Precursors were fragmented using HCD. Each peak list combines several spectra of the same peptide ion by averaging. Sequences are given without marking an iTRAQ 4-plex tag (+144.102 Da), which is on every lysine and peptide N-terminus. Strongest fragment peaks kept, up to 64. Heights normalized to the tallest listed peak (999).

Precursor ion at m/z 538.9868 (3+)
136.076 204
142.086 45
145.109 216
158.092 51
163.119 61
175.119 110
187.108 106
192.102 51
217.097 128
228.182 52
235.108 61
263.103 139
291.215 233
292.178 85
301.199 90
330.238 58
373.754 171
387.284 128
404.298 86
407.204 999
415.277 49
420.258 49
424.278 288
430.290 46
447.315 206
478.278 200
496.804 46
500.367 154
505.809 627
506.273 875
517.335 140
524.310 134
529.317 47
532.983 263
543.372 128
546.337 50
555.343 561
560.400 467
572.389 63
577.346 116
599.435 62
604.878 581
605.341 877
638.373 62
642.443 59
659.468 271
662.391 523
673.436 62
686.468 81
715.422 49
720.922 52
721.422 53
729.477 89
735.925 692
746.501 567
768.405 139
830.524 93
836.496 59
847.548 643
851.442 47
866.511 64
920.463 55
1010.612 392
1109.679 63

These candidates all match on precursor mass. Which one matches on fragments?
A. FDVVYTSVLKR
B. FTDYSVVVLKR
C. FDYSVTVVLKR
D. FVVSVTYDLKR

A, peptide FDVVYTSVLKR.

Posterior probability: 0.99
Peaks accounted for: 136.076 imm(Y), 145.109 cleaved tag, 158.092 y1-NH3+, 175.119 y1+, 187.108 int. SV, 292.178 b1+, 330.238 y4++, 373.754 y5++, 407.204 b2+, 415.277 y6-H2O++, 424.278 y6++, 430.290 y2-NH3+, 447.315 y2+, 478.278 a3+, 496.804 y7-H2O++, 505.809 y7++, 506.273 b3+, 532.983 p-H2O+++, 543.372 y3-NH3+, 546.337 y8-H2O++, 555.343 y8++, 560.400 y3+, 572.389 int. SVLK, 577.346 a4+, 604.878 y9++, 605.341 b4+, 642.443 y4-NH3+, 659.468 y4+, 662.391 y10++, 720.922 b10++, 721.422 b10++ M+1, 729.477 y5-NH3+, 746.501 y5+, 768.405 b5+, 830.524 y6-NH3+, 847.548 y6+, 851.442 b6-H2O+, 1010.612 y7+, 1109.679 y8+